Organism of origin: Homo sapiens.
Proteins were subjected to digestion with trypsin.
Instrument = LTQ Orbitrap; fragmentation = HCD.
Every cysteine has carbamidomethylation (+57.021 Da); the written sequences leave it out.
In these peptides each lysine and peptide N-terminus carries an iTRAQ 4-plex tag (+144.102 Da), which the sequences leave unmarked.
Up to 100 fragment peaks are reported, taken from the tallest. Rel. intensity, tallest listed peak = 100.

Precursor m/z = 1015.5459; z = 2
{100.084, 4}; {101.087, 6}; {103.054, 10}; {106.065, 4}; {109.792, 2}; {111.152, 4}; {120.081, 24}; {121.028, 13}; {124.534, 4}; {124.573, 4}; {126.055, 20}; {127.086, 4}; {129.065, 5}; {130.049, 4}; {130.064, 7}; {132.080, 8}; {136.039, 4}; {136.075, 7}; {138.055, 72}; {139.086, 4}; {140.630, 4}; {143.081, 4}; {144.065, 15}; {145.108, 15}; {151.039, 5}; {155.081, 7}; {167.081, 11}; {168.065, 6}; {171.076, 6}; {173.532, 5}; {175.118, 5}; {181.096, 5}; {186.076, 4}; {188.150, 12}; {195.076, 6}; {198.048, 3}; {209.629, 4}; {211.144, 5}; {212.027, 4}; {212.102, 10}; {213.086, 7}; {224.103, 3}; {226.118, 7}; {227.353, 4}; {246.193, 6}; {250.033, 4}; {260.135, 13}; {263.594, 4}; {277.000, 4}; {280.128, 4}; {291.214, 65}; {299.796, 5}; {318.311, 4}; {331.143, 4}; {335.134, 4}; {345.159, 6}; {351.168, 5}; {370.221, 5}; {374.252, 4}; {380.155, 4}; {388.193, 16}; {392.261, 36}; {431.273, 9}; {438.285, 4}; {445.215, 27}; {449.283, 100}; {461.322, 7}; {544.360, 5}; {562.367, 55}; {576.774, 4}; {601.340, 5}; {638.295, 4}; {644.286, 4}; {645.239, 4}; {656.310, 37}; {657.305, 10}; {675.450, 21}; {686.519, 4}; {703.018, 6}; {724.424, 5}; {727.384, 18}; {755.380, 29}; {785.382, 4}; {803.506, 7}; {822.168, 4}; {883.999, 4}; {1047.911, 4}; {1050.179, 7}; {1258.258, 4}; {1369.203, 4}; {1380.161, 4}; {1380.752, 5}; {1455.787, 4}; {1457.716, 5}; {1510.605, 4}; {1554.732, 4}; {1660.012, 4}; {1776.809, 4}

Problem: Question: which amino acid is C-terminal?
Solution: Lysine, written K.

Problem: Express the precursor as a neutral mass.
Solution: It comes to 2029.077 Da, via (m/z − 1.00728) × 2.

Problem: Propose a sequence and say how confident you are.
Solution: DQGPNVCALQQILGTK
Confidence: 0.99

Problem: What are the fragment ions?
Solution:
291.21 y1 +K
392.26 y2 +T
449.28 y3 +G
562.37 y4 +L
675.45 y5 +I
803.51 y6 +Q
260.14 b1 +D
388.19 b2 +Q
445.22 b3 +G
656.31 b5 +PN
755.38 b6 +V
374.25 y2-18
431.27 y3-18
544.36 y4-18
638.30 b5-18
727.38 a6
127.09 GP-28 internal
155.08 GP internal
212.10 PN internal
331.14 VCA internal
345.16 CAL internal
145.11 intact tag